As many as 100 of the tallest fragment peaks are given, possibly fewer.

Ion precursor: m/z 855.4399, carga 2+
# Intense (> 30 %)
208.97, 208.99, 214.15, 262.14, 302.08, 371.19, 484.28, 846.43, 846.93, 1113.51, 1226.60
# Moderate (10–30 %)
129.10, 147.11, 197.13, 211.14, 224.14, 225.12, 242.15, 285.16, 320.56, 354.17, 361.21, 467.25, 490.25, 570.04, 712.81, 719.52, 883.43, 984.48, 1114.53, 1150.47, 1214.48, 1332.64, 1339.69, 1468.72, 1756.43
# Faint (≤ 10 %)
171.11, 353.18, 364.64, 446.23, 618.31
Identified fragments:
  129.10 y1-H2O
  147.11 y1
  214.15 a2
  224.14 b2-H2O
  225.12 b2-NH3
  242.15 b2
  262.14 y2
  353.18 b3-H2O
  354.17 b3-NH3
  361.21 y3
  371.19 b3
  467.25 b4-NH3
  484.28 b4
  490.25 y4
  618.31 y5
  846.43 p-H2O++
  846.93 p-NH3++
  883.43 y7
  984.48 y8
  1113.51 y9
  1226.60 y10
  1332.64 b11-NH3
  1339.69 y11
  1468.72 y12
Hits:
* QLELIETHQQEVDK - 99%
PTMs: none
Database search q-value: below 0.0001
Observed mass: 1708.865 Da
Order taken from the database: Q1-L2, H8-Q9

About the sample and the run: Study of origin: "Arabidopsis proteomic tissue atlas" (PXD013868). Source species: Arabidopsis thaliana. Protease for the digest: trypsin. Measured on Q Exactive HF (HCD).